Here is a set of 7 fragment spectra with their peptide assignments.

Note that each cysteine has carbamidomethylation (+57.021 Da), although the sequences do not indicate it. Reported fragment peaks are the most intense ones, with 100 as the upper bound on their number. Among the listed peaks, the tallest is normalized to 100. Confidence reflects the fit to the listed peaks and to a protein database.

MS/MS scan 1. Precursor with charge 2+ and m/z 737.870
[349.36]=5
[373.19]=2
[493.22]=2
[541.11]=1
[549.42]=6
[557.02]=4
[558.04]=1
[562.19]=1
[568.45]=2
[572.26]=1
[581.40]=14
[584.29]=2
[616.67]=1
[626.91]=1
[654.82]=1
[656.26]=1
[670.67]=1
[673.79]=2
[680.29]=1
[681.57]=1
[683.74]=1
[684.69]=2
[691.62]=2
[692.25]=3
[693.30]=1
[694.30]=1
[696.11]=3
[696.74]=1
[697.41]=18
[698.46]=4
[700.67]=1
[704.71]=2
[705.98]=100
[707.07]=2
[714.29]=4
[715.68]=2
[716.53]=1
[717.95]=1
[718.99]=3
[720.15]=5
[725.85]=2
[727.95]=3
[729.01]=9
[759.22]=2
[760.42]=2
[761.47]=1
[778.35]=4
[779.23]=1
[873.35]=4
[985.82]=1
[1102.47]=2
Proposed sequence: VVDTM[Oxidation]TDAPRPTR
Estimated confidence: highly likely
Modified residues: oxidation on M5
Bond coverage: 2 of 12
Fragment ions: y6^2 = 349.36; y10^2 = 581.40; y6 = 697.41; y6+i = 698.46; prec-18^2 = 729.01; b7 = 778.35; b7+i = 779.23

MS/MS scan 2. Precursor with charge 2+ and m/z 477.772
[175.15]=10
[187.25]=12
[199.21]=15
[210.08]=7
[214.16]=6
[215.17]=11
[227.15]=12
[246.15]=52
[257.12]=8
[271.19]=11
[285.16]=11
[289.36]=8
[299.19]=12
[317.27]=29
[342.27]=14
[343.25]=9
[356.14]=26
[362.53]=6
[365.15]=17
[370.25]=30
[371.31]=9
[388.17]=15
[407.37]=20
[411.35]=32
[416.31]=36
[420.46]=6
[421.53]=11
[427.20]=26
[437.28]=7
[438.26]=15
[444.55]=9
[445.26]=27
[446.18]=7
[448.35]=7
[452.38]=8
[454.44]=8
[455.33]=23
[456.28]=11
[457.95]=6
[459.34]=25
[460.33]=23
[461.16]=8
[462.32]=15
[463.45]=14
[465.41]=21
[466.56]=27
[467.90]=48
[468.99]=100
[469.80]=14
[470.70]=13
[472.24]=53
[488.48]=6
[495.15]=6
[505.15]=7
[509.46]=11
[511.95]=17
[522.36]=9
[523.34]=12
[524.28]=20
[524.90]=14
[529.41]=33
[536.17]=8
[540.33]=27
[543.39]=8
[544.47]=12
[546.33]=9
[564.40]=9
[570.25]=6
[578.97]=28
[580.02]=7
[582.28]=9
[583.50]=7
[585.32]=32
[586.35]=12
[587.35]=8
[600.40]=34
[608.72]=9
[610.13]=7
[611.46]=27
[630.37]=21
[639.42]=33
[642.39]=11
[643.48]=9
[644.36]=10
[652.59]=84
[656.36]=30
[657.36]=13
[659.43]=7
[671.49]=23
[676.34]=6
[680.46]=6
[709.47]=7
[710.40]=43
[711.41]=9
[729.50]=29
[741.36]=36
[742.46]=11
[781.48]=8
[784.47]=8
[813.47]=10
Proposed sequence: LGGAALPEAR
Estimated confidence: almost certain
Modified residues: none
Bond coverage: 6 of 9
Fragment ions: y1 = 175.15; b3-18 = 210.08; y2 = 246.15; a4 = 271.19; b4 = 299.19; b5 = 370.25; b5+i = 371.31; prec-18^2 = 468.99; y4 = 472.24; y5 = 585.32; y5+i = 586.35; y6 = 656.36; y6+i = 657.36; y8 = 784.47

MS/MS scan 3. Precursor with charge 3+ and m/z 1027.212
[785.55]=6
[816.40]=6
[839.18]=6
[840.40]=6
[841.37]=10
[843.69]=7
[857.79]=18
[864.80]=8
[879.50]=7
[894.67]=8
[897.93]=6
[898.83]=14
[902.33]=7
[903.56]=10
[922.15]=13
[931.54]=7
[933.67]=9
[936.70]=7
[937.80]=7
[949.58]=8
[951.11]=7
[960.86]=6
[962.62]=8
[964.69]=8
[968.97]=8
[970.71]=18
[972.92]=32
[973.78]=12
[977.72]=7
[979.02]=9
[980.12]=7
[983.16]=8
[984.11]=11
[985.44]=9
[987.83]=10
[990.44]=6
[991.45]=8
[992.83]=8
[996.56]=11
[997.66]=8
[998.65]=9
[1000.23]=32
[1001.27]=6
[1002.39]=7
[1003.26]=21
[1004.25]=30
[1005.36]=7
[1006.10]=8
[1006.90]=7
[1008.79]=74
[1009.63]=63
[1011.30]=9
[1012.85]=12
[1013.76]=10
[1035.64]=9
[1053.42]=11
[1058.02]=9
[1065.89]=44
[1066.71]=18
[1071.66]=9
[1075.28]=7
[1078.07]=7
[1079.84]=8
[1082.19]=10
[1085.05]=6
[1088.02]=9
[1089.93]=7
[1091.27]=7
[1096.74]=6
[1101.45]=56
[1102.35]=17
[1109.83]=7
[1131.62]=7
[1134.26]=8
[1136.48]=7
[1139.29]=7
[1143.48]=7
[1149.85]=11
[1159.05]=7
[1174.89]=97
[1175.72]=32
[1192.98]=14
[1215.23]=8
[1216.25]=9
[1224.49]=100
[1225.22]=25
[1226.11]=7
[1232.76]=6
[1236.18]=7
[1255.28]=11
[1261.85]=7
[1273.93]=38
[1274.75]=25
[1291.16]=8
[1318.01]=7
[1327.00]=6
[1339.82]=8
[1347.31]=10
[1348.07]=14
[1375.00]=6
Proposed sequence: GISEFVVM[Oxidation]AADTEPIEILLHLPLLAEDK
Estimated confidence: almost certain
Modified residues: oxidation on M8
Bond coverage: 12 of 27
Fragment ions: y7 = 785.55; y15^2 = 857.79; b8 = 879.50; y16^2 = 922.15; y17^2 = 972.92; y9 = 1035.64; y19^2 = 1065.89; y20^2 = 1101.45; b11 = 1136.48; y21^2 = 1174.89; y22^2 = 1224.49; y11 = 1261.85; y23^2 = 1273.93; y24^2 = 1347.31

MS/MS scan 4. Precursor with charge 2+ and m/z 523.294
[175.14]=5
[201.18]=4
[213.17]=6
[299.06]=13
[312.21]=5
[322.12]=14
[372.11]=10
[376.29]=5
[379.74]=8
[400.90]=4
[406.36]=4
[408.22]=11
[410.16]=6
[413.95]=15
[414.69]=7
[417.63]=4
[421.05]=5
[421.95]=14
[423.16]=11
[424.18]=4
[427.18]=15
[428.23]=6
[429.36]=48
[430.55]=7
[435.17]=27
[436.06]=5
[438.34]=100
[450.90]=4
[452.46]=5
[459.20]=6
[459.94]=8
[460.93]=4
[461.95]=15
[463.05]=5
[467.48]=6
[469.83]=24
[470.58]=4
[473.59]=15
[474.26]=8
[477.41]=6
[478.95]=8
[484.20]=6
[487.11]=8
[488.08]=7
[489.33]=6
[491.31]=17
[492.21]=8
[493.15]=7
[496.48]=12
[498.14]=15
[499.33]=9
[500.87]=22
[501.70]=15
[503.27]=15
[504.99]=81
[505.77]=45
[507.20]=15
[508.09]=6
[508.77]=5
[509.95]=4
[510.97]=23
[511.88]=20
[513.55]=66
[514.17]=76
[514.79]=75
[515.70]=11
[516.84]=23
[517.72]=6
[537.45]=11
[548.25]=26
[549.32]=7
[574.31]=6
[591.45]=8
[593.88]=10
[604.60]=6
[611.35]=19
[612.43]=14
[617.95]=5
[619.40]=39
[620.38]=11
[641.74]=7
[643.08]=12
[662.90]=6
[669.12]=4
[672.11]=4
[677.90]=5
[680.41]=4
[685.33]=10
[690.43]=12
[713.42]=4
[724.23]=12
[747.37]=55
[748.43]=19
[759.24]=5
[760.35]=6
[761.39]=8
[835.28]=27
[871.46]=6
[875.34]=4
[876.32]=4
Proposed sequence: VAQGAALLM[Oxidation]R
Estimated confidence: almost certain
Modified residues: oxidation on M9
Bond coverage: 8 of 9
Fragment ions: y1 = 175.14; b3 = 299.06; y2 = 322.12; b5-17 = 410.16; b5 = 427.18; b5+i = 428.23; y3 = 435.17; y3+i = 436.06; y8^2 = 438.34; b6 = 498.14; prec-18^2 = 514.17; y4 = 548.25; y4+i = 549.32; b7 = 611.35; y5 = 619.40; y5+i = 620.38; y6 = 690.43; y7 = 747.37; y7+i = 748.43; b9 = 871.46; y8 = 875.34

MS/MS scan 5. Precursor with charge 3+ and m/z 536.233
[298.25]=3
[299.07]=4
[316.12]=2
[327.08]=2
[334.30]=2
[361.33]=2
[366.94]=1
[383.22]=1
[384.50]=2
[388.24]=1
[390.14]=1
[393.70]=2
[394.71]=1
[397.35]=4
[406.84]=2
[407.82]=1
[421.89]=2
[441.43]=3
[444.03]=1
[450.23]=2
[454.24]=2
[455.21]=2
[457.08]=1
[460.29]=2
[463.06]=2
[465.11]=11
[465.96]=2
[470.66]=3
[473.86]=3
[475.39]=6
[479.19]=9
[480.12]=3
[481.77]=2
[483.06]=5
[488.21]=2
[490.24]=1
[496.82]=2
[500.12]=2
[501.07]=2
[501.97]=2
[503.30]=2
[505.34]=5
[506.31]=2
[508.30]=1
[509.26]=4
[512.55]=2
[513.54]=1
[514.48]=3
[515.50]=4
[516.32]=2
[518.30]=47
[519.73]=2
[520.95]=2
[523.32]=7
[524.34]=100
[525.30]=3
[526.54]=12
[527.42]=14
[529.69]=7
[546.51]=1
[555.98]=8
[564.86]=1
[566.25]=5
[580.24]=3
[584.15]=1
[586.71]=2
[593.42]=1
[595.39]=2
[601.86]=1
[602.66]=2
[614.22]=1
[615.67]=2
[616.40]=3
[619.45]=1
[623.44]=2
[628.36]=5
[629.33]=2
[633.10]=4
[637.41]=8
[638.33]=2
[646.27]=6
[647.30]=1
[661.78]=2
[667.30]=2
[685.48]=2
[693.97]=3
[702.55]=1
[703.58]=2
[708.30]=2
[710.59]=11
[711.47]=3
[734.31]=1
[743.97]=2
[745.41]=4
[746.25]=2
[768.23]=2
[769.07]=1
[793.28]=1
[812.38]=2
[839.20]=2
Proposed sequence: DSITQYMTSTGCSR
Estimated confidence: highly likely
Modified residues: only the fixed ones
Bond coverage: 3 of 13
Fragment ions: y8^2 = 450.23; y4 = 479.19; y4+i = 480.12; b5-18 = 527.42; y5 = 580.24; b6 = 708.30

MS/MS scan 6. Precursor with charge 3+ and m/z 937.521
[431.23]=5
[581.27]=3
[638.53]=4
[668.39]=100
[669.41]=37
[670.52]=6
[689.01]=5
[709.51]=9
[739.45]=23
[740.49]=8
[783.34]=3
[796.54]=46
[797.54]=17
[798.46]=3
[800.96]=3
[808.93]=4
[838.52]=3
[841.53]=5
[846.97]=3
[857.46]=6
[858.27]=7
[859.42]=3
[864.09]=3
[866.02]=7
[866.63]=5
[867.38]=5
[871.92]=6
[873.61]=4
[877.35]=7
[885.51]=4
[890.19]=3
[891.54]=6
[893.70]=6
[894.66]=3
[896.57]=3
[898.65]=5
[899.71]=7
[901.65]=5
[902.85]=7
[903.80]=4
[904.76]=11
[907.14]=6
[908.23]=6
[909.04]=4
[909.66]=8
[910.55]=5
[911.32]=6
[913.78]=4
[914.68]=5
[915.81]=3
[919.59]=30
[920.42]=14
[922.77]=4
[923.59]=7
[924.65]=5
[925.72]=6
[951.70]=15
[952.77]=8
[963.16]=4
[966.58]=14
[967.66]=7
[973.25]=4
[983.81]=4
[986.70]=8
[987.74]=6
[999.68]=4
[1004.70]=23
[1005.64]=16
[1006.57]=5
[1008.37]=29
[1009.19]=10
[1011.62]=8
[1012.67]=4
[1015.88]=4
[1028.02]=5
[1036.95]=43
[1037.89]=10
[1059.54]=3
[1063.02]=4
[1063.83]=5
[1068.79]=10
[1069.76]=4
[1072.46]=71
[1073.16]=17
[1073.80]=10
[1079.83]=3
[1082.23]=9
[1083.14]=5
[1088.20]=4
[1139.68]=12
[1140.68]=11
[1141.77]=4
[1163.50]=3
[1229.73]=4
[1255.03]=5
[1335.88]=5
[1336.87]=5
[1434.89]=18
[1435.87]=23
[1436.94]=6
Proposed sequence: LTSGLQQYLPSFVPSLLGLGAPPAVER
Estimated confidence: highly likely
Modified residues: none
Bond coverage: 8 of 26
Fragment ions: y6 = 668.39; y6+i = 669.41; y14^2 = 689.01; y7 = 739.45; y7+i = 740.49; y8 = 796.54; y8+i = 797.54; y9 = 909.66; y9+i = 910.55; b18^2 or y19-18^2 = 951.70; y10 = 966.58; y10+i = 967.66; b9 = 1004.70; b9+i = 1005.64; b19^2 = 1008.37; b20^2 = 1036.95; b21^2 = 1072.46; b12 = 1335.88; b13 = 1434.89

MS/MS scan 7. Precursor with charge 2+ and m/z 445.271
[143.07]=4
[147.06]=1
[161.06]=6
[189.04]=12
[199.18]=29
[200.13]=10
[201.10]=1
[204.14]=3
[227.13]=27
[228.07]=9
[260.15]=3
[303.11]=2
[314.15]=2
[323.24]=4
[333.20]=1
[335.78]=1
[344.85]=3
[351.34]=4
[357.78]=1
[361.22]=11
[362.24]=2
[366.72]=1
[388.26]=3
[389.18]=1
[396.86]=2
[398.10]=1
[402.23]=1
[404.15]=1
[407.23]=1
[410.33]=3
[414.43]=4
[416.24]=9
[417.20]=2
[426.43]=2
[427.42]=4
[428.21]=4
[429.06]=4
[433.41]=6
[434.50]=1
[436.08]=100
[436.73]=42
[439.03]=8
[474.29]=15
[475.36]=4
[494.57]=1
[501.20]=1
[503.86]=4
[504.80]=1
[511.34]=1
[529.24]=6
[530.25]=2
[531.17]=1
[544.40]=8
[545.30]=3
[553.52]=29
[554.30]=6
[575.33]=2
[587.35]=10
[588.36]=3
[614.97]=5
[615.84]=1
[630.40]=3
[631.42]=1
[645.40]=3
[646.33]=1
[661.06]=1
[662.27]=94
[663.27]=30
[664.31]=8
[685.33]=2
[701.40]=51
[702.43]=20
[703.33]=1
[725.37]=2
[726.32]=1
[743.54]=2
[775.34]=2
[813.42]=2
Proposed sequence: STNIITIK
Estimated confidence: almost certain
Modified residues: none
Bond coverage: 5 of 7
Fragment ions: a2 = 161.06; b2 = 189.04; y2 = 260.15; b3 = 303.11; y3 = 361.22; y3+i = 362.24; b4 = 416.24; b4+i = 417.20; prec-18^2 = 436.08; y4 = 474.29; y4+i = 475.36; b5 = 529.24; b5+i = 530.25; y5 = 587.35; y5+i = 588.36; b6 = 630.40; b6+i = 631.42; y6 = 701.40; y6+i = 702.43; b7-18 = 725.37

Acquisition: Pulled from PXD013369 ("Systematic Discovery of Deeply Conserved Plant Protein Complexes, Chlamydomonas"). Sample from Chlamydomonas reinhardtii. Co-fractionation mass spectrometry (CF-MS) of Chlamydomonas reinhardtii native protein extracts, used to find conserved plant protein complexes. Whole-organism extract of strain UTEX 90 was separated by size exclusion and by ion exchange chromatography. An attempted nuclear extract of the cell-wall-less strain UTEX 2337 was separated by size exclusion. Each fraction was analysed by LC-MS/MS. The protein sample was treated with trypsin for digestion. Fragment m/z values are accurate only to about 0.5.